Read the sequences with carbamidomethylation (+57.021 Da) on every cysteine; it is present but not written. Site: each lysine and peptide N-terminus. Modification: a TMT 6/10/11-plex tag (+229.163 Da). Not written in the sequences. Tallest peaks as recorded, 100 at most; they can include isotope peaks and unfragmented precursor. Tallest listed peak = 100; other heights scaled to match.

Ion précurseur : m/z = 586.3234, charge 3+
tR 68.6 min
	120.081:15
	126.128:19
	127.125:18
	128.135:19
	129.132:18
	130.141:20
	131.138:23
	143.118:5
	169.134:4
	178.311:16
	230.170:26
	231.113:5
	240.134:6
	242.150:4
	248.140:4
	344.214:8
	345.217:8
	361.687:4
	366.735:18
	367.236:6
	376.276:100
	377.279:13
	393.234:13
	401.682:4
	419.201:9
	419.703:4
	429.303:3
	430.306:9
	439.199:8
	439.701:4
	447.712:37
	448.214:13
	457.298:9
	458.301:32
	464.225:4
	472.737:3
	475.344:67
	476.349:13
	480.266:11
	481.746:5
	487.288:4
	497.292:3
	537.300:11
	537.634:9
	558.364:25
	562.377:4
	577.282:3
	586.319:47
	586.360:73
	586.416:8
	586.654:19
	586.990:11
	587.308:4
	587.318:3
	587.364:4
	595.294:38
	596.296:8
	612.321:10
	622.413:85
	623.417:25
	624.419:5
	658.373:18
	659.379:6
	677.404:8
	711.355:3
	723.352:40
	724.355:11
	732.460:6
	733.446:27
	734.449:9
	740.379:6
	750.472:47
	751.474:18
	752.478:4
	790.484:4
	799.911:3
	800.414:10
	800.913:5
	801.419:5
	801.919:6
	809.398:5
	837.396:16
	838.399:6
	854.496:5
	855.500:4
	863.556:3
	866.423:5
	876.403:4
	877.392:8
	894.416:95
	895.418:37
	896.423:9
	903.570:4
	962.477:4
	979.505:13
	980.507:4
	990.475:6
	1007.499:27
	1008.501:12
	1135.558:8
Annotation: y1 +K 376.276, y2 +V 475.344, y3 +F 622.413, y4 +Q 750.472, y5 +L 863.556, b1 +Y 393.234, b2 +S 480.266, b3 +D 595.294, b4 +Q 723.352, b5 +N 837.396, b6 +G 894.416, b7 +L 1007.499, b8 +Q 1135.558, y4-H2O 732.460, y4-NH3 733.446, b3-H2O 577.282, b6-H2O 876.403, b6-NH3 877.392, b7-NH3 990.475, a5 809.398, a6 866.423, a7 979.505, internal LQ 242.150, imm F 120.081, cleaved tag 230.170, reporter ion 126.128, reporter ion 127.125, reporter ion 128.135, reporter ion 129.132, reporter ion 130.141, reporter ion 131.138, y1 isotope 377.279, y2 isotope 476.349, b3 isotope 596.296, y3 isotope 623.417, y3 2nd isotope 624.419, b4 isotope 724.355, y4-NH3 isotope 734.449, y4 isotope 751.474, y4 2nd isotope 752.478, b5 isotope 838.399, b6 isotope 895.418, b6 2nd isotope 896.423, a7 isotope 980.507, b7 isotope 1008.501
Top candidate: YSDQNGLQFVK - 90%
Modified residues: only the fixed ones; Molecular formula: C74[13C]8H127N17[15N]2O23; Calculated mass: 1755.9561 Da; Precursor mass error: -4.4 ppm; Intensity explained: 64%; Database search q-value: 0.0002; Neutral mass: 1755.948 Da
Looks chimeric with: SVGGQPVLIDSVK, charge 3, m/z 586.36; its peaks: y3 562.377, b5 658.373, y4 677.404, y5 790.484, b7 854.496, y6 903.570

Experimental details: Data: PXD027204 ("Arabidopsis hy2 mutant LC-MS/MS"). The sample was prepared from Arabidopsis thaliana. Recorded for this sample: strain: Col-4; material: seedlings; genotype: wild type; medium: half-strength Murashige and Skoog, 1% sucrose, agar; fraction: 5. The protein sample was treated with trypsin for digestion. The fragmentation method was HCD, and the measurements were made on Orbitrap Fusion Lumos.